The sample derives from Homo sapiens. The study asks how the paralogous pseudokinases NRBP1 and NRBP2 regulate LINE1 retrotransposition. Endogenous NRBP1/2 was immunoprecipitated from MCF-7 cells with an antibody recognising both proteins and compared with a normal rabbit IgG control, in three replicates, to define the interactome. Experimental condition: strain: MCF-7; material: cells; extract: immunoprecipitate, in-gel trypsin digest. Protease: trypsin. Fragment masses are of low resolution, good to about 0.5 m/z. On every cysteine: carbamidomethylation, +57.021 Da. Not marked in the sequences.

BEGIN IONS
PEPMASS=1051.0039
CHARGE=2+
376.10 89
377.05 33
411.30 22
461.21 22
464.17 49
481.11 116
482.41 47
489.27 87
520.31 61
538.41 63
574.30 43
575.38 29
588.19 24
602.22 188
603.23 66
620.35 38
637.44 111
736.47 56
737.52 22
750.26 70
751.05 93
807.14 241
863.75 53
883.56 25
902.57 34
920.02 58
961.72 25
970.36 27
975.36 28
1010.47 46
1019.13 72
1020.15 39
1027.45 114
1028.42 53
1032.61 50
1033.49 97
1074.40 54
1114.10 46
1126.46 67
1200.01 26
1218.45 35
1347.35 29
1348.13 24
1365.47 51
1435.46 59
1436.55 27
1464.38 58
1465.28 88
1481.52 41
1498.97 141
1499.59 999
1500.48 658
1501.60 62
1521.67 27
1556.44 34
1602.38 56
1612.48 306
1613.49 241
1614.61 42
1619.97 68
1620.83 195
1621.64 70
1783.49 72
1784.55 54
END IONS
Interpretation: DM[Oxidation]IILPEM[Dioxidation]VGSMVGVYNGK, probability 0.90
Formula: C90H149N21O30S3
Theoretical neutral mass: 2099.9941 Da
Error: -0.4 ppm
Protein's organism: Homo sapiens
Observed mass: 2099.993 Da
Order not shown by the fragments: D1-M2, P6-M12, V13-G14, Y16-K19
Annotation:
b3: 376.10
b3 iso1: 377.05
a4: 461.21
y4-NH3: 464.17
y4: 481.11
b4: 489.27
a5: 574.30
b5: 602.22
b5 iso1: 603.23
y6-NH3: 620.35
y6 or y12(2+): 637.44
y7: 736.47
y7 iso1: 737.52
y14(2+): 750.26
y15(2+): 807.14
y17(2+): 920.02
b12: 1365.47
y14-H2O: 1481.52
y14: 1499.59
y14 iso1: 1500.48
b14: 1521.67
y15: 1612.48
y15 iso1: 1613.49
b15: 1620.83
b15 iso1: 1621.64